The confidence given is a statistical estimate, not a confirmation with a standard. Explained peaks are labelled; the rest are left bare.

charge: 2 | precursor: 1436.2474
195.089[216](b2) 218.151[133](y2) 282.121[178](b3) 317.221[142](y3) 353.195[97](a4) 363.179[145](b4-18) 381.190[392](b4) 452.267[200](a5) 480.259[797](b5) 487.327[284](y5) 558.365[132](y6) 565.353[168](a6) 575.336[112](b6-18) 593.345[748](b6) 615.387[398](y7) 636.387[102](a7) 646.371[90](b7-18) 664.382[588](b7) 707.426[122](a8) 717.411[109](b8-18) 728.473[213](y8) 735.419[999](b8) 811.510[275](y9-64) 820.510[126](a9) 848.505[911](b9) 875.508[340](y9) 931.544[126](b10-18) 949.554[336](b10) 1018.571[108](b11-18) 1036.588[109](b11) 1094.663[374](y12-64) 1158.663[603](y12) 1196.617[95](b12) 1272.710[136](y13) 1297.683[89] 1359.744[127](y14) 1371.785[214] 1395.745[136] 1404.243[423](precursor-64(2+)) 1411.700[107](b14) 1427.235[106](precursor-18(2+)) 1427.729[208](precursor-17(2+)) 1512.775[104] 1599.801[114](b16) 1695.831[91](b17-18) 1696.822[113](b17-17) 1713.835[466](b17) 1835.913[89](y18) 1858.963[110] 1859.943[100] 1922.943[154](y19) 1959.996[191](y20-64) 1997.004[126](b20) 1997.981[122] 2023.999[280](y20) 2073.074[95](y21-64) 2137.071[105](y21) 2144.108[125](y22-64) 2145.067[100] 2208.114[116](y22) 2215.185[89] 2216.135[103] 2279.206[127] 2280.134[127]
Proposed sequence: HGSVVIAAITSC(+57.02)TNTSNPSVM(+15.99)LGAGLVAK, high, 99%
Mods: carbamidomethylation on C12 and oxidation on M21
Molecular formula: C121H207N35O41S2
Mass error: +6.0 ppm
Intensity explained: 90%
Measured neutral mass: 2870.480 Da

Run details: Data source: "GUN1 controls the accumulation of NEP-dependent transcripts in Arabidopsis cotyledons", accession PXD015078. The material is from Arabidopsis thaliana. Recorded for this sample: strain: Col-0; genotype: wild type; material: seedlings (cotyledons); treatment: lincomycin; time: 6 days after sowing; extract: soluble protein fraction. Proteins were proteolysed with trypsin. What were the spectra measured on? Q Exactive.